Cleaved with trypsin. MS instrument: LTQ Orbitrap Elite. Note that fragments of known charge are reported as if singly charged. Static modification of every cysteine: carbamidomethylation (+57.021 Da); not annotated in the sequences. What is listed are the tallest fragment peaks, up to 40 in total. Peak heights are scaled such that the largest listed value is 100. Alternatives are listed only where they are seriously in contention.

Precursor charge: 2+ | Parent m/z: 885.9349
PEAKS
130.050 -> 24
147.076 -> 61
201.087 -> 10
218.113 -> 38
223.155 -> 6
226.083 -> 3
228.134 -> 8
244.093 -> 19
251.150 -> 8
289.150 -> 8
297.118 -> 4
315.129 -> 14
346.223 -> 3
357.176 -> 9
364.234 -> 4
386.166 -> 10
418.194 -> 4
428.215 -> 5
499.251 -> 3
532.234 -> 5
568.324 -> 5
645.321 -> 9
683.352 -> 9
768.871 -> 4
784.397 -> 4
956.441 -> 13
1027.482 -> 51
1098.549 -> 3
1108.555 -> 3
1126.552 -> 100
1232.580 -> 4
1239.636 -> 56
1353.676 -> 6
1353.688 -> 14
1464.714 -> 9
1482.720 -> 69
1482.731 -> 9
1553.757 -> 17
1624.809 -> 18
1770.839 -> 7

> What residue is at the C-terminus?
Residue: glutamine (Q).

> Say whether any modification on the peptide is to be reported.
None to report.

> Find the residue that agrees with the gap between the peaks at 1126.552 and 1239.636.
A gap of 113.084 fits leucine or isoleucine (L/I), residue mass 113.084.

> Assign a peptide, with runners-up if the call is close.
HILGFDTGDAVLNEAAQ
How sure: 99%

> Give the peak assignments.
- 1126.552: b11
- 1482.720: b14
- 147.076: y1
- 1239.636: b12
- 1027.482: b10
- 218.113: y2
- 130.050: y1-NH3
- 244.093: int NE
- 1624.809: b16
- 1553.757: b15
- 315.129: int NEA
- 956.441: b9
- 386.166: int NEAA
- 201.087: y2-NH3
- 645.321: y6
- 357.176: int LNE
- 1464.714: b14-H2O
- 683.352: b6
- 251.150: b2
- 228.134: int LN
- 289.150: y3
- 223.155: a2
- 1353.676: b13
- 532.234: y5
- 568.324: b5
- 428.215: int LNEA
- 768.871: b15-NH3++
- 364.234: b3
- 297.118: int NEA-H2O
- 418.194: y4
- 784.397: b7
- 1098.549: a11
- 346.223: b3-H2O
- 226.083: int NE-H2O

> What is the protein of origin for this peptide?
RNA transcription, translation and transport factor protein (RTRAF, Q9Y224), residues 186 to 202.

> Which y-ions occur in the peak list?
y1, y2, y3, y4, y5 and y6.

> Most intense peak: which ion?
Peak m/z 1126.552 -> b11: the first 11 residues (HILGFDTGDAV), charge 1+.